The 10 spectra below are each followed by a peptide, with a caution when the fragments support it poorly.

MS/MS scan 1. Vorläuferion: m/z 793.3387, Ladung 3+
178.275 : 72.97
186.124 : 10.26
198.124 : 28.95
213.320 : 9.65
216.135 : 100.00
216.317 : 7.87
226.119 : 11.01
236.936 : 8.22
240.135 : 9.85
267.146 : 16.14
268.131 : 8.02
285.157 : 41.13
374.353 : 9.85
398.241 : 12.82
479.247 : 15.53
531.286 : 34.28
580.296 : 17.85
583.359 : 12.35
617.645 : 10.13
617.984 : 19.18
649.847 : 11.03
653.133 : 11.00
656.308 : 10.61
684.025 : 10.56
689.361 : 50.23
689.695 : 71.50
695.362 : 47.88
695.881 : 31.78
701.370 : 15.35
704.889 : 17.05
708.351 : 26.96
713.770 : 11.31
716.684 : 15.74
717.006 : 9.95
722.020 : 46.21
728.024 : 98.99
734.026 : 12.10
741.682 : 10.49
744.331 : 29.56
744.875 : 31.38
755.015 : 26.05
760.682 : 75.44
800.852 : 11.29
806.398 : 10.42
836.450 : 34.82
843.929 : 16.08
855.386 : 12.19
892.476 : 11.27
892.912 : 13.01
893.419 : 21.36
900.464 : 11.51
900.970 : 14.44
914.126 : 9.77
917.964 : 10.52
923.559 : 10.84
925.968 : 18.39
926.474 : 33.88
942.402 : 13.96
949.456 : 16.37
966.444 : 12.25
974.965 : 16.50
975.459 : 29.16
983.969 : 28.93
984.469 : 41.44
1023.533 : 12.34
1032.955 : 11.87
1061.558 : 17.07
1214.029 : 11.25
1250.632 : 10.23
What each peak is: none
Rank 1: no reliable match

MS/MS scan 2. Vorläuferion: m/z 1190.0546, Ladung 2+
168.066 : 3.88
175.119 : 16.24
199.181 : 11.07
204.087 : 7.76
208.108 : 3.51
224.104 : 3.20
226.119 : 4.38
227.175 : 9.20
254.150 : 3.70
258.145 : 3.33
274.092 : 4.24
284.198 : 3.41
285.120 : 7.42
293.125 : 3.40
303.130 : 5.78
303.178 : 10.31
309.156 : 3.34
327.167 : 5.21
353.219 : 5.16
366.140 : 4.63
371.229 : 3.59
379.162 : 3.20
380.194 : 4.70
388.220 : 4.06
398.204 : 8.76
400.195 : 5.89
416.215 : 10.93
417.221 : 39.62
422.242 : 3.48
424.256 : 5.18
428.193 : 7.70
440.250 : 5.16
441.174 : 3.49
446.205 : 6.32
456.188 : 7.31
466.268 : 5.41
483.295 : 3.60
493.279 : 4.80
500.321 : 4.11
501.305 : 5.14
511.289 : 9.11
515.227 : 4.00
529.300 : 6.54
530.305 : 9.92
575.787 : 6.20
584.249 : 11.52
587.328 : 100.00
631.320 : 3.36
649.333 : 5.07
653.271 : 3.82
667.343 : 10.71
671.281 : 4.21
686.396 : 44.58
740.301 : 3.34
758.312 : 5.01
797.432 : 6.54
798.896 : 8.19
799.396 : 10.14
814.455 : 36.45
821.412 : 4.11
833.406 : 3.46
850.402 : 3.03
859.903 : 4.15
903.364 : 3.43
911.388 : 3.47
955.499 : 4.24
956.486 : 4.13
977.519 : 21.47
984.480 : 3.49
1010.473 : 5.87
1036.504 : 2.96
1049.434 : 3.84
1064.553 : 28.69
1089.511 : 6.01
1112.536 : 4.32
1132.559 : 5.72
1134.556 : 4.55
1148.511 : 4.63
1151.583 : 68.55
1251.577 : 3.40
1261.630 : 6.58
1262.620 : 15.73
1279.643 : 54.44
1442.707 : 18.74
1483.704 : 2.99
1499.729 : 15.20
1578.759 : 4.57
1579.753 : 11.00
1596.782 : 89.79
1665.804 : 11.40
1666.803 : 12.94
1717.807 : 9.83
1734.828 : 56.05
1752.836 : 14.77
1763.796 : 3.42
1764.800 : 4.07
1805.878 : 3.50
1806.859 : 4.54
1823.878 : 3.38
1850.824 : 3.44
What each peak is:
y1 +R	175.12
y2 +Q	303.18
y3 +N	417.22
y4 +I	530.31
y5 +G	587.33
y6 +V	686.40
y7 +Q	814.46
y8 +Y	977.52
y9 +S	1064.55
y10 +S	1151.58
y11 +Q	1279.64
y12 +Y	1442.71
y13 +G	1499.73
y14 +P	1596.78
y14²⁺	798.90
y15 +S(ph)	1763.80
y16 +S	1850.82
b2 +LL	227.18
b3 +G	284.20
b4 +S	371.23
b6 +SA	529.30
y3-NH3	400.20
y7-NH3	797.43
y10-NH3	1134.56
y11-H2O	1261.63
y11-NH3	1262.62
y11-H2O²⁺	631.32
y14-H2O	1578.76
y14-NH3	1579.75
y15-H3PO4	1665.80
y15-H3PO4²⁺	833.41
y16-H3PO4	1752.84
y17-H3PO4	1823.88
b4-H2O	353.22
b5-H2O	440.25
b6-H2O	511.29
a2	199.18
a6	501.31
internal-LGS	258.15
internal-QSS-H2O	285.12
internal-QSS	303.13
internal-YQS	379.16
internal-PGYQ	446.21
y14²⁺ isotope	799.40
y15-H3PO4 isotope	1666.80
y15 isotope	1764.80
Rank 1: LLGSSASS(ph)PGYQSSYQVGINQR (confidence 98%)
PTMs: phosphorylation on S8 | Theoretical neutral mass: 2378.0904 Da

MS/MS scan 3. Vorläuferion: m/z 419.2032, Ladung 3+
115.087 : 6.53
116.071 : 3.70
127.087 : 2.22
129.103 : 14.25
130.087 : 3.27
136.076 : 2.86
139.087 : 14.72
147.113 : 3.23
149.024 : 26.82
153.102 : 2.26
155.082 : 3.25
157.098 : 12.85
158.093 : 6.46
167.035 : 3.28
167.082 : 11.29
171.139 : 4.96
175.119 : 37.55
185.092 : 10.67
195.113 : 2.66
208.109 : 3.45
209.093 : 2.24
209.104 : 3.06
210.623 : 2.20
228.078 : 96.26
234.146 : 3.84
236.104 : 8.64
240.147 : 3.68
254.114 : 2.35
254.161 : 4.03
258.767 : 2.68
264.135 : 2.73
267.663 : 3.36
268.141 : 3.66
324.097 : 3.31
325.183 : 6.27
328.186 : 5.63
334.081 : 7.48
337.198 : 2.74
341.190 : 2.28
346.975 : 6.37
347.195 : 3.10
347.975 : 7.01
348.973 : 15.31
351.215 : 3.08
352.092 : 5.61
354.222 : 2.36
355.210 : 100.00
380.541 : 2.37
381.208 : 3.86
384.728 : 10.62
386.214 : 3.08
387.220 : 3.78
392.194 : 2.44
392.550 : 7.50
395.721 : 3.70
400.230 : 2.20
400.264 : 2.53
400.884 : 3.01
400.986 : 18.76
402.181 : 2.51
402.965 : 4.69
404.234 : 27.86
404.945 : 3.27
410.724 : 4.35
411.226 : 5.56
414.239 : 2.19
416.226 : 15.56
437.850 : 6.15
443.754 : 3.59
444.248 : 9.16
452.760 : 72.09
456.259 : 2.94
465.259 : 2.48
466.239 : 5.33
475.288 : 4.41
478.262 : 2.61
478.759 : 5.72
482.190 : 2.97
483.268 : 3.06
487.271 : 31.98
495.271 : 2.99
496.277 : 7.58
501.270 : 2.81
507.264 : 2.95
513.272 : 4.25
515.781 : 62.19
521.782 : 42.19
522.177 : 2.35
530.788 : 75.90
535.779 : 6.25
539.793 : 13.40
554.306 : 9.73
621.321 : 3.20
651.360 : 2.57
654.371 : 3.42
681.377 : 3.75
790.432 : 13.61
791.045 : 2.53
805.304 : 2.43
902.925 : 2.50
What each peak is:
y1 +R	175.12
y4 +GPA	400.23
y6 +GP	554.31
y8²⁺ +PR	404.23
y9²⁺ +P	452.76
b2 +PS	185.09
b3 +S(ph)	352.09
y1-NH3	158.09
y7-NH3²⁺	347.20
y8-NH3	790.43
y8-NH3²⁺	395.72
y9-NH3²⁺	444.25
y10-H3PO4²⁺	487.27
y11-H3PO4²⁺	530.79
b2-H2O	167.08
b3-H3PO4	254.11
b3-H2O	334.08
a2	157.10
a3	324.10
internal-PPR	351.22
internal-PRGPG	465.26
Rank 1: PSS(ph)PPRGPGPAR (confidence 95%)
PTMs: phosphorylation on S3 | Theoretical neutral mass: 1254.5870 Da

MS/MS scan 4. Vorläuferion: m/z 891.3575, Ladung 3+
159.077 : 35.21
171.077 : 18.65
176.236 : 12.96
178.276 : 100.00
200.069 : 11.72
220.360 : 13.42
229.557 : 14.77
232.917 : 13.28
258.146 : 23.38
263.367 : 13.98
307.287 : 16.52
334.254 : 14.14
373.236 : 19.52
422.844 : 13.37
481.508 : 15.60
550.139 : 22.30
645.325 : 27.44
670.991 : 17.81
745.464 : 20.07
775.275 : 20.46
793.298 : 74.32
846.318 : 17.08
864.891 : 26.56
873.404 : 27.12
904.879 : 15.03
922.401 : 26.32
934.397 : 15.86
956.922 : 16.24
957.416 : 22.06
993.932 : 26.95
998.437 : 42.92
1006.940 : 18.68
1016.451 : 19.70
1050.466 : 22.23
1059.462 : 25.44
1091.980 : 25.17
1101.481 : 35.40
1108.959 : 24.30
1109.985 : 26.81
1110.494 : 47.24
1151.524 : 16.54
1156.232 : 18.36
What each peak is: none
Rank 1: unknown

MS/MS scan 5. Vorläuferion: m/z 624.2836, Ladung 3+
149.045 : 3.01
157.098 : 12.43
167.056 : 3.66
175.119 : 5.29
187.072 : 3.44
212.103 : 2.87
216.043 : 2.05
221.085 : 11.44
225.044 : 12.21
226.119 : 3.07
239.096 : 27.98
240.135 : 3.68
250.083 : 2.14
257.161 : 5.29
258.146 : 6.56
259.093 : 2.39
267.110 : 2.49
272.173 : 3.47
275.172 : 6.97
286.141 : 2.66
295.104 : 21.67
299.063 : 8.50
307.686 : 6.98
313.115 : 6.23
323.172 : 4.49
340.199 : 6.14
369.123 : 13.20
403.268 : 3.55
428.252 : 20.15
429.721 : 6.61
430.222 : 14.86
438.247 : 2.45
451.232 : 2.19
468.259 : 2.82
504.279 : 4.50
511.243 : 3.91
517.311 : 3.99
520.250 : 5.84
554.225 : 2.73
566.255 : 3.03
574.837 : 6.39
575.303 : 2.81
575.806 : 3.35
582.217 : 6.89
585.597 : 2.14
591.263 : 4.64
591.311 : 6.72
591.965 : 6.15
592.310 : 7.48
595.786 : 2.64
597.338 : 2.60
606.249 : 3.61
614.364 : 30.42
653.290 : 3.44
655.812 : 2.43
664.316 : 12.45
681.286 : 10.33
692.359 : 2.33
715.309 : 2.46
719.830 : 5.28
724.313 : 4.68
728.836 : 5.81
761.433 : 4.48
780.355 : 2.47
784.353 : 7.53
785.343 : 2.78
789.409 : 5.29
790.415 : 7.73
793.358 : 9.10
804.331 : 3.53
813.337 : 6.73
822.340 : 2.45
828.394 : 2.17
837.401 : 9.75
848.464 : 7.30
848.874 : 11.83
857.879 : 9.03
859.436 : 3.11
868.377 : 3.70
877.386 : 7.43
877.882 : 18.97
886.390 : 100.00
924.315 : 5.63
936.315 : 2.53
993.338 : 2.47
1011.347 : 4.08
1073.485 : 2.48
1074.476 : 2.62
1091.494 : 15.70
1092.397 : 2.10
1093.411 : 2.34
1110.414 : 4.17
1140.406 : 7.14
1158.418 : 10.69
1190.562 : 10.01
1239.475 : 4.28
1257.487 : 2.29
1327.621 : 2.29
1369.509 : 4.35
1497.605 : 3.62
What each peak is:
y2 +QK	275.17
y3 +K	403.27
y4 +N	517.31
y5 +P	614.36
y5²⁺	307.69
y6 +F	761.43
y7 +S	848.46
y8 +Y(ph)	1091.49
y9 +V	1190.56
y9²⁺	595.79
y10 +H	1327.62
y10²⁺	664.32
y11²⁺ +E	728.84
y12²⁺ +E	793.36
y13²⁺ +E	857.88
y14²⁺ +G	886.39
y14³⁺	591.26
b2 +VG	157.10
b3 +E	286.14
b6 +EEH	681.29
b7 +V	780.36
b9 +Y(ph)S	1110.41
b10 +F	1257.49
y2-H2O	257.16
y5-NH3	597.34
y8-H2O	1073.49
y8-NH3	1074.48
y11-H2O²⁺	719.83
y12-H2O²⁺	784.35
y13-H2O²⁺	848.87
y14-H2O²⁺	877.39
y14-NH3²⁺	877.88
b9-H2O	1092.40
b10-H2O	1239.48
a3	258.15
a6	653.29
internal-GE	187.07
internal-PN	212.10
internal-EE	259.09
internal-EH	267.11
internal-PNK	340.20
internal-PNKQ	468.26
Y(ph) immonium	216.04
b9-H2O isotope	1093.41
Rank 1: VGEEEHVY(ph)SFPNKQK (confidence 99%)
PTMs: phosphorylation on Y8 | Theoretical neutral mass: 1869.8298 Da

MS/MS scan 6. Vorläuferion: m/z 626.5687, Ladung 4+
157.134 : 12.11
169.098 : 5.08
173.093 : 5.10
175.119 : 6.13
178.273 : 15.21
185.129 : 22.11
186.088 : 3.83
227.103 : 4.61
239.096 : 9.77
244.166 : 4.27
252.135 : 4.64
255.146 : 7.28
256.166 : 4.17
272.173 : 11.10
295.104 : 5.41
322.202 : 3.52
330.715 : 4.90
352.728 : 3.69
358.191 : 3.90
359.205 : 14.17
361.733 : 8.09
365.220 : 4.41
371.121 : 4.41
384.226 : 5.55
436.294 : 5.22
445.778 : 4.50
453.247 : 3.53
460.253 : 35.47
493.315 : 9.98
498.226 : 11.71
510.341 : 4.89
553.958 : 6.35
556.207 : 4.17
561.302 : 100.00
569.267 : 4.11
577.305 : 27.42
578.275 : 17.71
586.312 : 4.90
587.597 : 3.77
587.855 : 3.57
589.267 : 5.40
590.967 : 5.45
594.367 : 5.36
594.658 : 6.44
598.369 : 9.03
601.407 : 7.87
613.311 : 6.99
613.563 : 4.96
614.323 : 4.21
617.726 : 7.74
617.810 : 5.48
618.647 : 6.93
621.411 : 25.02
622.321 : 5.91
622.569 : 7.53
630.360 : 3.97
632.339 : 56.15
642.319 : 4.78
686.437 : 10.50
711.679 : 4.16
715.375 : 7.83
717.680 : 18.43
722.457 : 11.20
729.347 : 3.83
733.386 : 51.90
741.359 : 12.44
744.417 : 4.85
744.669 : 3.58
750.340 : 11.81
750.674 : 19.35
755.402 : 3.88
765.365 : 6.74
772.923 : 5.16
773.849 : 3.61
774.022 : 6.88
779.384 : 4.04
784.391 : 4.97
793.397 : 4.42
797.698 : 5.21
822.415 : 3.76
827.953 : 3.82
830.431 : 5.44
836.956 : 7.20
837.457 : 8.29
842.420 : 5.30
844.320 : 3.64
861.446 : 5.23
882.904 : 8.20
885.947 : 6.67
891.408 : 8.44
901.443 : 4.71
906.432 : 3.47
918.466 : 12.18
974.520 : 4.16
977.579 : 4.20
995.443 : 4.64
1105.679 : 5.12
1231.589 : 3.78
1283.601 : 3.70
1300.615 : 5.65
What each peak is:
y1 +R	175.12
y2 +P	272.17
y3 +S	359.21
y4 +T	460.25
y5 +T	561.30
y6 +A	632.34
y7 +T	733.39
y8 +Q	861.45
y9 +G	918.47
y12 +PSE	1231.59
y17²⁺	891.41
b5	493.32
b6 +K	621.41
b7 +T	722.46
b7²⁺	361.73
b9²⁺ +PA	445.78
b10 +S	977.58
b11 +K	1105.68
b17²⁺	885.95
b17³⁺	590.97
y2-NH3	255.15
y6-H2O	614.32
y7-H2O	715.38
y7-H2O²⁺	358.19
y9-NH3	901.44
y13-H3PO4	1300.62
y17-H3PO4²⁺	842.42
y17-NH3²⁺	882.90
b2-NH3	169.10
b7-H2O²⁺	352.73
b12-H3PO4²⁺	587.86
b15-H3PO4²⁺	744.42
b16-H3PO4²⁺	772.92
b17-H3PO4²⁺	836.96
prec-NH3⁴⁺	622.32
internal-TA	173.09
internal-GQ	186.09
internal-GPP	252.14
internal-GPPL	365.22
internal-PASK	384.23
internal-PPLK	436.29
prec-NH3⁴⁺ isotope	622.57
b17-H3PO4²⁺ isotope	837.46
Rank 1: KGPPLKTPASKS(ph)PSEGQTATTSPR (confidence 95%)
PTMs: phosphorylation on S12 | Theoretical neutral mass: 2502.2479 Da

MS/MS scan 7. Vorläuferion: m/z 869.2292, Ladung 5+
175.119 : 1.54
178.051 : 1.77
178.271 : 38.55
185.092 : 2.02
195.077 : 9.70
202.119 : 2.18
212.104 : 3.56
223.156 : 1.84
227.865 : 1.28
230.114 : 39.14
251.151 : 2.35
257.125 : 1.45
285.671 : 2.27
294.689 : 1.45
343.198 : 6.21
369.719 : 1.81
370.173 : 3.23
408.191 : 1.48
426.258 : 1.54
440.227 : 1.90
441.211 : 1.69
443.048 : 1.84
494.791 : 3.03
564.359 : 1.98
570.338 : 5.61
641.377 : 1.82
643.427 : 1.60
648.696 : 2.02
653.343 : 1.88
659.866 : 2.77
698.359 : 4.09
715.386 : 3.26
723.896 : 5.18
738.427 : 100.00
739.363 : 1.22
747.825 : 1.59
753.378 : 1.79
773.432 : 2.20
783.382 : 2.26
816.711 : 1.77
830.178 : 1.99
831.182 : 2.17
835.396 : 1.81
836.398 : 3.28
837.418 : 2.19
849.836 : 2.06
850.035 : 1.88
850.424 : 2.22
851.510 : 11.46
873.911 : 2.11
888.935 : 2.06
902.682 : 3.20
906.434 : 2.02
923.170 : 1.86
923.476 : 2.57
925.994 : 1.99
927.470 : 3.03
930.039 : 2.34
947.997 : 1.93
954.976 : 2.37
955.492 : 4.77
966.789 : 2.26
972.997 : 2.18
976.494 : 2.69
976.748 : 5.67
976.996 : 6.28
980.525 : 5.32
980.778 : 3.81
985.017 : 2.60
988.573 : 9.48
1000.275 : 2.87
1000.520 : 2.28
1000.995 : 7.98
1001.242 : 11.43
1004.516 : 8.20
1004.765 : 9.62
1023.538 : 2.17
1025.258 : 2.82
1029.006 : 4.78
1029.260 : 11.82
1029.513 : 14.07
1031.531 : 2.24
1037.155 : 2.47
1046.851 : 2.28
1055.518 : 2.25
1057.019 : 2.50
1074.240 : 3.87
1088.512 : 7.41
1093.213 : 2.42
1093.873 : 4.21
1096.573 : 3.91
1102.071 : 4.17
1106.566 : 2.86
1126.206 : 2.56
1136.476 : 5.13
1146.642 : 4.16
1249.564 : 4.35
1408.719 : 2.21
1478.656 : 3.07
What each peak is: none
Rank 1: no reliable match

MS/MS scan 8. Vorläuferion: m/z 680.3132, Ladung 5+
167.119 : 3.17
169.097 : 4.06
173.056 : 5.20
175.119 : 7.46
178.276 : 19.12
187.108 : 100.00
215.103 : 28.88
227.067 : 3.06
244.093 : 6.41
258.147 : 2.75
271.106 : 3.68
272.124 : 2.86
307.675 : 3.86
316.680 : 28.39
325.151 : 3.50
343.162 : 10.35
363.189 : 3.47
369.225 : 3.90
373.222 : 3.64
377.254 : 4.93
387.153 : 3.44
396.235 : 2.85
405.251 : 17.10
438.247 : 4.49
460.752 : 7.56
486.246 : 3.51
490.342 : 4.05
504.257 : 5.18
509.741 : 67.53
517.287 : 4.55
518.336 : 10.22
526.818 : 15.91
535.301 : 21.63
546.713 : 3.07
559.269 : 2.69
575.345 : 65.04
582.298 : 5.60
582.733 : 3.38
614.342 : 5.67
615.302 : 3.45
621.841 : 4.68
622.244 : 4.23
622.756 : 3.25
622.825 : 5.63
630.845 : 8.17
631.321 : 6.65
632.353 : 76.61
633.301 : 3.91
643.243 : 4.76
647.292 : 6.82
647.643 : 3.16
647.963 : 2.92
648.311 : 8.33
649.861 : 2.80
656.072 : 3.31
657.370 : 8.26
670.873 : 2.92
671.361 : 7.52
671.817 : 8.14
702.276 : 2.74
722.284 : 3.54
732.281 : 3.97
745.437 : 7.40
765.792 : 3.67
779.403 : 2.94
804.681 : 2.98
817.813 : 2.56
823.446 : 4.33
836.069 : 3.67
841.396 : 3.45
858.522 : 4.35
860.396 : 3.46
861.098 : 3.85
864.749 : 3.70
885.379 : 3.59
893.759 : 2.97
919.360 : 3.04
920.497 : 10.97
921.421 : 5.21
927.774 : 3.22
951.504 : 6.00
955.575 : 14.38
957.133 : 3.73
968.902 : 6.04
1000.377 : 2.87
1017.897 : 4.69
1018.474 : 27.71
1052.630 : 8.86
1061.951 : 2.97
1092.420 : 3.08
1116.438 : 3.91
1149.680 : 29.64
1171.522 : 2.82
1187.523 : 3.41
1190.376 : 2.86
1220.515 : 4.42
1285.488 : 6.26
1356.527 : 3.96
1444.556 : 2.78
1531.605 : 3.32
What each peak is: none
Rank 1: no peptide assigned

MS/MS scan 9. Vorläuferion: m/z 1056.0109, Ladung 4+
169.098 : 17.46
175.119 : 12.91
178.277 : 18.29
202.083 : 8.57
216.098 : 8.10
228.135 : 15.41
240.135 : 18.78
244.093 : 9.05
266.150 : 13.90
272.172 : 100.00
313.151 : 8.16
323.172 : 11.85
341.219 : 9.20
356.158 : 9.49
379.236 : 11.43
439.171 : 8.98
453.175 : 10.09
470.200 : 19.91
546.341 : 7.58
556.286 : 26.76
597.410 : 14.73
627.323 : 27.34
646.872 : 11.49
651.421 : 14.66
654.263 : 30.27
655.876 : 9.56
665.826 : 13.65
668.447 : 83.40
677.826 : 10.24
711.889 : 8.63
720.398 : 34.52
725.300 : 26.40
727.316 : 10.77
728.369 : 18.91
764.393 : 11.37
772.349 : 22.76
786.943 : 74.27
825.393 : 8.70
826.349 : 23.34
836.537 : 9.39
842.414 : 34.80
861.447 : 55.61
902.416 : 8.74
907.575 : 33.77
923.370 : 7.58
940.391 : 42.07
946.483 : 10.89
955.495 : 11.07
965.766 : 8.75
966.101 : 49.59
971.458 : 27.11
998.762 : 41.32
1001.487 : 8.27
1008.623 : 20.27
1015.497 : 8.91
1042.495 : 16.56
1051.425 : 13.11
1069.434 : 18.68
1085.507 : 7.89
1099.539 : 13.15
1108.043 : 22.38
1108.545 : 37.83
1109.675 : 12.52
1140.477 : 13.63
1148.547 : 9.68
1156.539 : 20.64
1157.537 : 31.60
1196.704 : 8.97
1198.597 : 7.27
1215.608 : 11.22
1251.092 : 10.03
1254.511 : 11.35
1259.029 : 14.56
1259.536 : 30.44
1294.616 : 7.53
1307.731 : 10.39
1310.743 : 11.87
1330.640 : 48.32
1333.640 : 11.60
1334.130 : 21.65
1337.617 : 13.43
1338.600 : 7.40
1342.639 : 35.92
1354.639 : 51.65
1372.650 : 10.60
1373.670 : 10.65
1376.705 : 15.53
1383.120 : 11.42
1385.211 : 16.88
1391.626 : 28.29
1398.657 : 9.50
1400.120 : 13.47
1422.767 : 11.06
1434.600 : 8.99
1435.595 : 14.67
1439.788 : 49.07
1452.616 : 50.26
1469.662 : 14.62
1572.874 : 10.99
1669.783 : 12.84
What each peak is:
y1 +R	175.12
y2 +P	272.17
y3 +S(ph)	439.17
y5 +SQ	654.26
y6 +A	725.30
y7 +T	826.35
y8 +N	940.39
y9 +E	1069.43
y10 +A	1140.48
y11 +N	1254.51
y13 +PT	1452.62
y26²⁺	1391.63
b5	597.41
b6 +A	668.45
b8 +PA	836.54
b9 +A	907.58
b10 +T	1008.62
b11 +T	1109.68
b12 +S	1196.70
b13 +N	1310.74
b13²⁺	655.88
b14 +E	1439.79
b14²⁺	720.40
b27²⁺	1385.21
y5-H3PO4	556.29
y6-H3PO4	627.32
y7-H3PO4	728.37
y8-H3PO4	842.41
y8-NH3	923.37
y9-H3PO4	971.46
y9-H2O	1051.43
y10-H3PO4	1042.50
y11-H3PO4	1156.54
y13-H3PO4	1354.64
y13-H2O	1434.60
y13-NH3	1435.60
y13-H3PO4²⁺	677.83
y14-H3PO4	1469.66
y16-H3PO4	1669.78
y21-H3PO4²⁺	1108.04
y26-H3PO4²⁺	1342.64
y26-NH3²⁺	1383.12
b6-NH3	651.42
b13-H2O²⁺	646.87
b14-NH3	1422.77
b14-NH3²⁺	711.89
b19-NH3²⁺	946.48
b27-NH3²⁺	1376.71
internal-AP	169.10
internal-SN	202.08
internal-TN	216.10
internal-LN	228.14
internal-APA	240.14
internal-NE	244.09
internal-PTN	313.15
internal-LNL	341.22
internal-PSGN	356.16
internal-PSGNN	470.20
y21-H3PO4²⁺ isotope	1108.55
Rank 1: KKLNLAPAATTSNEPSGNNPPTHLSLDPTNAENTASQS(ph)PR (confidence 98%)
PTMs: phosphorylation on S38 | Theoretical neutral mass: 4220.0135 Da

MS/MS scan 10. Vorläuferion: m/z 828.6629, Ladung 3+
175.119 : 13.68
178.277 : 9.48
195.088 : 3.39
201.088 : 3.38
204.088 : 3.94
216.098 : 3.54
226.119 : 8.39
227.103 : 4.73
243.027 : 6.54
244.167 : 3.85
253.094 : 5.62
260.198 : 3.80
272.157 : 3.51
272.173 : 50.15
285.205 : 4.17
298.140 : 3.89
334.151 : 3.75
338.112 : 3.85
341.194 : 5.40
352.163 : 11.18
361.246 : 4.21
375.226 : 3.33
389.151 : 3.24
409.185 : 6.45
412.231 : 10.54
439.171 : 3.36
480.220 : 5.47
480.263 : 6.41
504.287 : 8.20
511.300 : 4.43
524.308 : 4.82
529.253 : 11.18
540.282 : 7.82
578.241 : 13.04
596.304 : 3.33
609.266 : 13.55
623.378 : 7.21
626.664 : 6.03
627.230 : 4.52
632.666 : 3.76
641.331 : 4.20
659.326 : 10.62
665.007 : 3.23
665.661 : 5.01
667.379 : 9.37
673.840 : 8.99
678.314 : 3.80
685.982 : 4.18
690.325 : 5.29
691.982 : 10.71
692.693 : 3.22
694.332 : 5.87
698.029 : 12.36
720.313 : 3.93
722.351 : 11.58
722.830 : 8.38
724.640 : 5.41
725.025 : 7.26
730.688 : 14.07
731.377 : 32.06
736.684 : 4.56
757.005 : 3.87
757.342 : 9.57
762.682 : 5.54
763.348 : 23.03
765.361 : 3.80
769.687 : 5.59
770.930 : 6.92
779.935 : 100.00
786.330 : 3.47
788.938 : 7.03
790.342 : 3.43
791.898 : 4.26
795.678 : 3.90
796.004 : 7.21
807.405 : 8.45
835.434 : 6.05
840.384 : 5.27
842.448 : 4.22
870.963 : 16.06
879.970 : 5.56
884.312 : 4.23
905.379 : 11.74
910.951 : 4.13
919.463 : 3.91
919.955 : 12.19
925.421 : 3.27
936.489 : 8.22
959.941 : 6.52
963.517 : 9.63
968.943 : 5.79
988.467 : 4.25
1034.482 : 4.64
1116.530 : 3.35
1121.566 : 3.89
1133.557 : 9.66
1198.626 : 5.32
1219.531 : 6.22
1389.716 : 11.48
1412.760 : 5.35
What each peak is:
y1 +R	175.12
y2 +P	272.17
y3 +S(ph)	439.17
y10²⁺	627.23
b3 +VDH	352.16
b4 +G	409.19
b5 +A	480.22
b6 +E	609.27
b7 +I	722.35
b8 +I	835.43
b9 +T	936.49
y3-H3PO4	341.19
y4-H3PO4	412.23
y5-H3PO4	511.30
y10-H3PO4²⁺	578.24
b3-H2O	334.15
b11-H3PO4	1133.56
prec-H3PO4³⁺	796.00
internal-S(ph)VA	338.11
Rank 1: VDHGAEIITQS(ph)PGRS(ph)S(ph)VAS(ph)PR (confidence 98%)
PTMs: phosphorylation on S11, phosphorylation on S15, phosphorylation on S16 and phosphorylation on S19 | Theoretical neutral mass: 2482.9686 Da

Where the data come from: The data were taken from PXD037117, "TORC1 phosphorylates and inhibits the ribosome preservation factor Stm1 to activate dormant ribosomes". Species in the dataset: Saccharomyces cerevisiae and Homo sapiens. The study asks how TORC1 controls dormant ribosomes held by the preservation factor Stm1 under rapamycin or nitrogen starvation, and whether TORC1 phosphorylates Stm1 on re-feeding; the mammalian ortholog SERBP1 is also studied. Cells lysed in guanidine HCl, reduced, alkylated with chloroacetamide, trypsin digested, C18 desalted, Fe(III)-IMAC phosphopeptide enrichment; EASY-nLC 1200 C18 nanoLC, Orbitrap Fusion Lumos DDA with HCD and Orbitrap MS2. MS used: Orbitrap Fusion Lumos.